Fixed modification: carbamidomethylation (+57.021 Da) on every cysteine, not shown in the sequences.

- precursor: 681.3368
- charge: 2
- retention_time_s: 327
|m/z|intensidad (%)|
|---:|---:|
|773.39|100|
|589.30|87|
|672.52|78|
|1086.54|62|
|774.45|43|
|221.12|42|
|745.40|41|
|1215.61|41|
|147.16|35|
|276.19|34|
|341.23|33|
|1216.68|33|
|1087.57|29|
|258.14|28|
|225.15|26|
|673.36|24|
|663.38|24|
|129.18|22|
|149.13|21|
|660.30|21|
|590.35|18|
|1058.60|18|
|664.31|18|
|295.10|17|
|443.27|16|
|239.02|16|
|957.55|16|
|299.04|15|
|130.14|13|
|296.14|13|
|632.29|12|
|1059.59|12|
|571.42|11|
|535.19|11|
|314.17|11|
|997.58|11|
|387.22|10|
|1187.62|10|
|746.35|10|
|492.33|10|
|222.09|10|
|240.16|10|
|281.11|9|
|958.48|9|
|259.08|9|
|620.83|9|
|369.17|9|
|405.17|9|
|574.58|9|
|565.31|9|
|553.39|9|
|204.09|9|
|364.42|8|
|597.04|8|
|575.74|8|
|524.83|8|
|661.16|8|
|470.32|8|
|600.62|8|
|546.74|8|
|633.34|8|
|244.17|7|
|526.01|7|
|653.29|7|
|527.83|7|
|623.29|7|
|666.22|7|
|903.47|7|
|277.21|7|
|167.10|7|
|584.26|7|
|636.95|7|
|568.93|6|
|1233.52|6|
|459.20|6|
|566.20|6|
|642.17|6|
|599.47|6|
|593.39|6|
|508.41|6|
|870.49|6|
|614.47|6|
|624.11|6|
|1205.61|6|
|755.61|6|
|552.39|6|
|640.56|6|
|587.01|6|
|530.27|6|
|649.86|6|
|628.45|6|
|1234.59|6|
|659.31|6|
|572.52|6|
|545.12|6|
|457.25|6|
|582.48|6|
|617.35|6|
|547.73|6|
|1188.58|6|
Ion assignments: 147.16: y1+, 276.19: y2+, 405.17: y3+, 492.33: y4+, 589.30: y5+, 903.47: y9+, 1205.61: y12+, 244.17: b2+, 459.20: b4+, 660.30: b7+, 773.39: b8+, 870.49: b9+, 957.55: b10+, 1086.54: b11+, 1215.61: b12+, 258.14: y2-H2O+, 314.17: b3-NH3+, 129.18: a1+, 632.29: a7+, 387.22: y3-H2O+ or b8++, 1187.62: y12-H2O+ or a12+, 672.52: precursor-H2O++, 590.35: y5+ isotope, 661.16: b7+ isotope, 774.45: b8+ isotope, 958.48: b10+ isotope, 1087.57: b11+ isotope, 1216.68: b12+ isotope
Plausible peptides:
1. RSSQGGSLPSEEK (almost certain)
Mods: none
Monoisotopic mass: 1360.6583 Da
Precursor mass error: +0.6 ppm
Explained intensity: 50%
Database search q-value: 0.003
Protein match: Secretogranin-1 (CHGB, P05060)
Taxon: Homo sapiens
Observed mass: 1360.659 Da
Termini: one end was not made by the enzyme
Residues the ladder does not order: S3-Q4, G5-S7

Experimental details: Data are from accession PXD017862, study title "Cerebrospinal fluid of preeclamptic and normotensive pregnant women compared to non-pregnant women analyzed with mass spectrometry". Source species: Homo sapiens. Sample details: material: cerebrospinal fluid; clinical group: preeclampsia. The protein sample was treated with trypsin for digestion. Acquisition instrument: Orbitrap Fusion Lumos. Fragment m/z values are accurate only to about 0.5.